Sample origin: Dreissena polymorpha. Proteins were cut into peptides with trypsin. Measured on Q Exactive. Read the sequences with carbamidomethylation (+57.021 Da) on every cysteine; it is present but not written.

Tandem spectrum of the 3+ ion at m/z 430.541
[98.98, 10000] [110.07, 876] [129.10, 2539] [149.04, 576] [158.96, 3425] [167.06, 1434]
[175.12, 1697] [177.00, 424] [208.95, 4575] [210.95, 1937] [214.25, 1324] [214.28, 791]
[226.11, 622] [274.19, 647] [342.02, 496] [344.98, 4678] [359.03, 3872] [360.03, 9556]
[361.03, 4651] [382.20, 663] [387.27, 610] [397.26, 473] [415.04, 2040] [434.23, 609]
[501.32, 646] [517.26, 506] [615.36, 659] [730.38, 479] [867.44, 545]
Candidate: KM[Oxidation]M[Oxidation]HDNNLVR
Posterior probability: 90%
Modified residues: oxidation on M2 and oxidation on M3
Elemental formula: C51H88N18O17S2
Theoretical neutral mass: 1288.6016 Da
Matched intensity: 11%
Bond coverage: 7 of 9
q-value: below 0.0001
Protein: Cation-transporting P-type ATPase N-terminal domain-containing protein (DPMN_121501, A0A9D4JTL6)
Residues: 595-604
Protein's organism: Dreissena polymorpha
Precursor neutral mass: 1288.601 Da
Ion assignments: 110.07 = immonium H; 175.12 = y1; 274.19 = y2; 387.27 = y3; 434.23 = y7++; 501.32 = y4; 615.36 = y5; 730.38 = y6; 867.44 = y7